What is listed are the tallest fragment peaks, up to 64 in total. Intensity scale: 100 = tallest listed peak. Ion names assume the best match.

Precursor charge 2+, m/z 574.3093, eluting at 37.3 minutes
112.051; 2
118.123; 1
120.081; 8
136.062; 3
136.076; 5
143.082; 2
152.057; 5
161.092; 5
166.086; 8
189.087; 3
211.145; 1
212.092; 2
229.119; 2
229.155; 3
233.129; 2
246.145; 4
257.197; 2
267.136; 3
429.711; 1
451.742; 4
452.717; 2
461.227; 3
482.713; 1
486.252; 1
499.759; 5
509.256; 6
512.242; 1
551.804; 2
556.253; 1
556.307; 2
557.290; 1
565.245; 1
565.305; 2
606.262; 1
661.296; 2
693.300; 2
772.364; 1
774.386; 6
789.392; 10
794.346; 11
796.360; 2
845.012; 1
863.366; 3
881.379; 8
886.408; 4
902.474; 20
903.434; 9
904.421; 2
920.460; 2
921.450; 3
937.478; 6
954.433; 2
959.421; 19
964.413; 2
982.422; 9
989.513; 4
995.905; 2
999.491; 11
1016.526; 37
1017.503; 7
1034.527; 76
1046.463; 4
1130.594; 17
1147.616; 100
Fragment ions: Imm-Y at 136.076, b2 at 211.145, y2-NH3 at 229.119, y2 at 246.145, b7++ at 451.742, b8-H2O++ at 499.759, y8-NH3++ at 509.256, prec-H2O++ at 565.305, int(PYRED) at 661.296, b6 at 774.386, int(PYREDK) at 789.392, b7 at 902.474, y7-NH3 at 920.460, y7 at 937.478, b8-NH3 at 999.491, b8 at 1016.526, y8-NH3 at 1017.503, y8 at 1034.527, prec at 1147.616
Possible identities: {"IPYREDKNL": "confident, 99%"}
Mods: none; Calculated mass: 1146.6033 Da; Cleavages seen: 5 of 8; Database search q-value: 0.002; Source protein: Casein kinase I isoform alpha (CSNK1A1, P48729); Protein's organism: Homo sapiens; Observed mass: 1146.604 Da

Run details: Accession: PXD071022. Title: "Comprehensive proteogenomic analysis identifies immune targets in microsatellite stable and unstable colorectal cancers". Sample species: Homo sapiens. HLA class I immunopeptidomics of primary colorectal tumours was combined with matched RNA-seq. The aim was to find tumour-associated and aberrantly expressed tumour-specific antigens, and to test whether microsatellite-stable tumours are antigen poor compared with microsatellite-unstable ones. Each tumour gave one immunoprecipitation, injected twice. The sample: material: primary tumor tissue (rectum); clinical group: rectum adenocarcinoma; extract: HLA class I peptides (W6/32 immunoprecipitation). No enzymatic digestion preceded the measurement of these peptides. Tandem mass spectra were obtained on Orbitrap Ascend.